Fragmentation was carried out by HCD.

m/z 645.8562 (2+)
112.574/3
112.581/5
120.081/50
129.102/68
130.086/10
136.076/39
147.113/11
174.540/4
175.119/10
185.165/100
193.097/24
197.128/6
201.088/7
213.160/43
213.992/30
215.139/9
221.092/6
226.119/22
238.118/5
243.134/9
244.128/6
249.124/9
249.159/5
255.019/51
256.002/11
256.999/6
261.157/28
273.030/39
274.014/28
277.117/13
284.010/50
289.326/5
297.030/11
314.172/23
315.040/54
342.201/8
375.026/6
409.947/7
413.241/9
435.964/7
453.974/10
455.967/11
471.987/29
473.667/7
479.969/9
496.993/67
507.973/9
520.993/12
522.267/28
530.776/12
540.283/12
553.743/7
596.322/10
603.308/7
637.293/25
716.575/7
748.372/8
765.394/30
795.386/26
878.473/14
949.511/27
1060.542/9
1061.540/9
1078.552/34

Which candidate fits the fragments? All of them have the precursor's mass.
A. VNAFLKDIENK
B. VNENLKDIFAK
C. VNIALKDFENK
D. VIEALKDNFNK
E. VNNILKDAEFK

VIEALKDNFNK, candidate D. Totals of matched b and y ions: 3 for A, 2 for B, 3 for C, 12 for D and 2 for E.

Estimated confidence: confident, 99%
Ion assignments:
- a2, 185.17
- y1-18, 129.10
- Imm-F, 120.08
- b2, 213.16
- y9, 1078.55
- y6, 765.39
- y4, 522.27
- y2, 261.16
- y8, 949.51
- y5, 637.29
- IEA internal, 314.17
- y7, 878.47
- y9-18^2, 530.78
- y1, 147.11
- y10^2, 596.32
- y1-17, 130.09
- b4, 413.24
- y9-18 iso1, 1061.54
- y9-18, 1060.54
- b3, 342.20
- y2-17, 244.13